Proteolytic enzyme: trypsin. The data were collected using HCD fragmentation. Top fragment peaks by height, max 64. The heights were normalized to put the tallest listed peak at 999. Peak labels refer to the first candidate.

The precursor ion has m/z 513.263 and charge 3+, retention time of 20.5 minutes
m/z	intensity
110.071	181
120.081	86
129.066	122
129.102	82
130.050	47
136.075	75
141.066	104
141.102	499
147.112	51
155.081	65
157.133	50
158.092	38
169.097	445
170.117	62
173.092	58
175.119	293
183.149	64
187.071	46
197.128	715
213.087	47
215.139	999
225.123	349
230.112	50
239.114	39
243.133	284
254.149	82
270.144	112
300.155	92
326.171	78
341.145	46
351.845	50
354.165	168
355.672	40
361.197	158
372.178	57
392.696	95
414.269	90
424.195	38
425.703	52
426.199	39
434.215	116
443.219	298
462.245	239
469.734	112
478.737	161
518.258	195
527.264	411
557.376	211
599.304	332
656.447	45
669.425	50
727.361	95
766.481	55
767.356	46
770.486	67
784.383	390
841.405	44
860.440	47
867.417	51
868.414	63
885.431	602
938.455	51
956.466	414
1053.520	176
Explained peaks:
175.119,y1 +R
361.197,y2 +W
462.245,y3 +T
599.304,y4 +H
300.155,y4(2+)
727.361,y5 +Q
784.383,y6 +G
392.696,y6(2+)
885.431,y7 +T
443.219,y7(2+)
956.466,y8 +A
478.737,y8(2+)
1053.520,y9 +P
527.264,y9(2+)
243.133,b2 +EL
372.178,b3 +E
158.092,y1-NH3
355.672,y5-NH3(2+)
767.356,y6-NH3
867.417,y7-H2O
434.215,y7-H2O(2+)
938.455,y8-H2O
469.734,y8-H2O(2+)
518.258,y9-H2O(2+)
225.123,b2-H2O
354.165,b3-H2O
215.139,a2
141.102,int PA-CO
155.081,int AT-H2O
169.097,int PA
173.092,int AT
230.112,int ATG
239.114,int HT
270.144,int PAT
424.195,int TGQH
110.071,immonium H
Leading candidate: ELELPATGQHTWR 99%
Mods: none
Molecular formula: C68H104N20O21
Monoisotopic mass: 1536.7685 Da
Explained intensity: 75%
Cleavages seen: 11 of 12
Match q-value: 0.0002
Precursor neutral mass: 1536.767 Da
Order not shown by the fragments: E1-L2